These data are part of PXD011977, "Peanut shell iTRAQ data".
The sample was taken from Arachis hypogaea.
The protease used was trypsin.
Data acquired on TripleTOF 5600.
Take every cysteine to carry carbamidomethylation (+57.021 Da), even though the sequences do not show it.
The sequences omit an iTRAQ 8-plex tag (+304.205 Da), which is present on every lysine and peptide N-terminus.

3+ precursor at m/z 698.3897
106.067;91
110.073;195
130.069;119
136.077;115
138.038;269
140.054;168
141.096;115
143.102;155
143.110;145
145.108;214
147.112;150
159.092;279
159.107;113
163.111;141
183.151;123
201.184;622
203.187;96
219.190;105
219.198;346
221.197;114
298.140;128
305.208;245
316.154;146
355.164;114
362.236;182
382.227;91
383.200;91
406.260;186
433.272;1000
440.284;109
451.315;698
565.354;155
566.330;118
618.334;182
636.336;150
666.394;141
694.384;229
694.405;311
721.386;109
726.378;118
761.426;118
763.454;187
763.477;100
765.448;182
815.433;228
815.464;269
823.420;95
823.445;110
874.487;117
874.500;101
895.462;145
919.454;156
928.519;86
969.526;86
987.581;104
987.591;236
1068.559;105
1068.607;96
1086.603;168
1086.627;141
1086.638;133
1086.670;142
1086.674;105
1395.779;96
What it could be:
#1 QPLGDLGTLEANEK (strong)
Mods: only the fixed ones; Chemical formula: C77[13C]14H153N23[15N]2O30; Precursor mass error: -7.3 ppm; Matched intensity: 24%; Backbone bonds with an ion: 6 of 13; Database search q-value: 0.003; Measured neutral mass: 2092.147 Da; Order not shown by the fragments: P2-D5, L6-T8, L9-E10, N12-E13
Peak labels: b1 (433.272); y1 (451.315); y3 (694.405); y4 (765.448); b5 (815.464); b8-H2O (1068.607); b8 (1086.603)